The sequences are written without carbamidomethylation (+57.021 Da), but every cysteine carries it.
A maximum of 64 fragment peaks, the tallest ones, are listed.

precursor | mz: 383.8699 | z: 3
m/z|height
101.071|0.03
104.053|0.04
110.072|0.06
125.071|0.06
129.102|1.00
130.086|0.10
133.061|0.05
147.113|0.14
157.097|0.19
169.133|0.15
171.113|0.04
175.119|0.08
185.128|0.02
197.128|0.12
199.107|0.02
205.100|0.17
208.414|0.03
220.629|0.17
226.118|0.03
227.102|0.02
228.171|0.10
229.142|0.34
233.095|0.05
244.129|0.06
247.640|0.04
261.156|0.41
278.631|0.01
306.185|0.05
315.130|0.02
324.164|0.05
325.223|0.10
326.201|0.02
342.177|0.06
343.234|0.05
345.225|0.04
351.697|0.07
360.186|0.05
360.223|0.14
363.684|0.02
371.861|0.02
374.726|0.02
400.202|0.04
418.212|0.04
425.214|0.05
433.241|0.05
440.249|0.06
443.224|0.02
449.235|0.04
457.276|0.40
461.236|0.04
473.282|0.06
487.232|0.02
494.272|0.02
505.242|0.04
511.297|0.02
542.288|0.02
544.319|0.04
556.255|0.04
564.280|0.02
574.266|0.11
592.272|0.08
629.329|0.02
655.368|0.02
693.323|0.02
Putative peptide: TMKGSSTPVKN (secure, 99%)
Modifications: none; Elemental formula: C47H84N14O17S; Theoretical neutral mass: 1148.5860 Da; Mass error: +1.7 ppm; Backbone bonds with an ion: 8 of 10; Neutral mass: 1148.588 Da
Peaks accounted for:
ion	m/z
y2	261.156
y4	457.276
y4++	229.142
y4-NH3++	220.629
a2	205.100
internal PV-CO	169.133
y3	360.223
internal PV	197.128
b6-H2O	574.266
internal VK	228.171
internal PVK	325.223
b6	592.272
y2-NH3	244.129
y4-NH3	440.249
y1	133.061
b2	233.095
internal KGSS	360.186
b5	505.242
imm. M	104.053
internal TP-CO	171.113
b4	418.212
b4-H2O	400.202
b5-H2O	487.232
b7	693.323
a6	564.280
internal TP	199.107
Probably co-isolated: KREPPAQAVR, 3+, precursor 384.56. Ions: y1 175.119, y3 345.225, y4 473.282, b4 511.297, y5 544.319

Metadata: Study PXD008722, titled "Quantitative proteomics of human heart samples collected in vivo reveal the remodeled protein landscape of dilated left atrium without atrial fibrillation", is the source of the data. The biological source of the sample is Homo sapiens. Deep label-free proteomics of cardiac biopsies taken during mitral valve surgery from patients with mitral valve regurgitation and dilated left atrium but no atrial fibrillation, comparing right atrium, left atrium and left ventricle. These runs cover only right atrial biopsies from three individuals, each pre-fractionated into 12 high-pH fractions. Sample details: material: right atrium biopsy; clinical group: mitral valve regurgitation; fraction: 10. The digestion used trypsin. Data were collected with HCD fragmentation on Q Exactive.